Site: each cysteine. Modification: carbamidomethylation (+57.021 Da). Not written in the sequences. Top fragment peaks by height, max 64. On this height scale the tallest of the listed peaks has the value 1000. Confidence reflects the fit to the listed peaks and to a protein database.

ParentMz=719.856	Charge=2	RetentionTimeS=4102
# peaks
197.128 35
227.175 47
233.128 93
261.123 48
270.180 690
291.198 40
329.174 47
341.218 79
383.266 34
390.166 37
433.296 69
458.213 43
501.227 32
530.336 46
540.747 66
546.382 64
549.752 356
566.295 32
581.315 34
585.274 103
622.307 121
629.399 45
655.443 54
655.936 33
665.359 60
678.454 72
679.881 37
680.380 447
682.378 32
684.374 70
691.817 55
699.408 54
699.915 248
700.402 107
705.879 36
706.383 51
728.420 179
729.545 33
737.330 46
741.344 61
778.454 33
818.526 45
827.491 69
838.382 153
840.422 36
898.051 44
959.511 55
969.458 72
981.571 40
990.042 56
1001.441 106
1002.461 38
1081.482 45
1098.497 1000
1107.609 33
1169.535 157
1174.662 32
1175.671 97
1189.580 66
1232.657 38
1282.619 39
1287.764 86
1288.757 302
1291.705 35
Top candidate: [Carbamyl]-ILAPYTDFHYR (confident)
Mods: carbamylation on the N-terminus; Elemental formula: C68H95N17O18; Calculated mass: 1437.7041 Da; Protein match: Rapamycin-insensitive companion of mTOR (RICTOR, Q6R327); Location: 253-263; Order not fixed by the main ion series: F8-R11
Labelled peaks: 233.128 -> int PY-CO, 261.123 -> int PY, 270.180 -> b2, 341.218 -> b3, 458.213 -> y3-NH3, 501.227 -> y7++, 540.747 -> y8-H2O++, 549.752 -> y8++, 585.274 -> y9++, 622.307 -> y4, 684.374 -> b6-H2O, 737.330 -> y5, 838.382 -> y6, 1001.441 -> y7, 1098.497 -> y8, 1169.535 -> y9, 1282.619 -> y10

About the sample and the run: The origin of the sample is Homo sapiens. The sample: strain: BT-474; material: cultured breast cancer cells; extract: full proteome, hydrophilic strong anion exchange fractionation; fraction: 22. Enzyme: trypsin. Fragmentation type: HCD.